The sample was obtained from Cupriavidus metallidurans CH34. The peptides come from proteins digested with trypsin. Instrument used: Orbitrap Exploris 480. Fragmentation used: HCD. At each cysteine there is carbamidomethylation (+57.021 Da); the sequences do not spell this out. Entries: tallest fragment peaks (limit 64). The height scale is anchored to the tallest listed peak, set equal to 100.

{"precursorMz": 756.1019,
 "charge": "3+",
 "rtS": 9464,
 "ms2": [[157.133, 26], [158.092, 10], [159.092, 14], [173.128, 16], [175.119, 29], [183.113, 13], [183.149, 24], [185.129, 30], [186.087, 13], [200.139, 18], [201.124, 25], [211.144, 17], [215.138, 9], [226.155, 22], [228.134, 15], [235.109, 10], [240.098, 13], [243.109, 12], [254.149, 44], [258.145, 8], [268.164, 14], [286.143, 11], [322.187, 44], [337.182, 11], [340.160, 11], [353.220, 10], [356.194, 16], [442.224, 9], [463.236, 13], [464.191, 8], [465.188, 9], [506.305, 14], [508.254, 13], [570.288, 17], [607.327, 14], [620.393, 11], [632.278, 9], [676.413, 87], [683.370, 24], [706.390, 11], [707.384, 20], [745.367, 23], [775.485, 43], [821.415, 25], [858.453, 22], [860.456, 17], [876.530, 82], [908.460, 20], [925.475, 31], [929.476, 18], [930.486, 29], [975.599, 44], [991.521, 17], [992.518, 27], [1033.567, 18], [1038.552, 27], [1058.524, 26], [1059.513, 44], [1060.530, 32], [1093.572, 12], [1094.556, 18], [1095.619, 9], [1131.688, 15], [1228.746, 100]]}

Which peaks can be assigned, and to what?
175.119 → y1
506.305 → y4
676.413 → y6
775.485 → y7
876.530 → y8
975.599 → y9
1131.688 → y11
1228.746 → y12
185.129 → b2
442.224 → b4
570.288 → b5
683.370 → b6
925.475 → b8
1038.552 → b9
158.092 → y1-NH3
157.133 → a2
173.128 → internal-VT-CO
183.113 → internal-VT-H2O
183.149 → internal-LP-CO
200.139 → internal-IN-CO
201.124 → internal-VT
211.144 → internal-LP
228.134 → internal-IN
243.109 → internal-NQ
254.149 → internal-PGV
258.145 → internal-TVG
268.164 → internal-LPG
353.220 → internal-PGVV
356.194 → internal-QIN

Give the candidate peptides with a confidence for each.
1) ALEQQINQLPGVVTVGLFALR	confident, 99%

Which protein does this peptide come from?
Ribose-5-phosphate isomerase A (cbbI2, Q1LLK9), residues 190 to 210.

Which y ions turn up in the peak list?
y1, y4, y6, y7, y8, y9, y11 and y12.

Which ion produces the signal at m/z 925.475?
Ion: b8. m/z: 925.475. Corresponds to the first 8 residues (ALEQQINQ), charge 1+.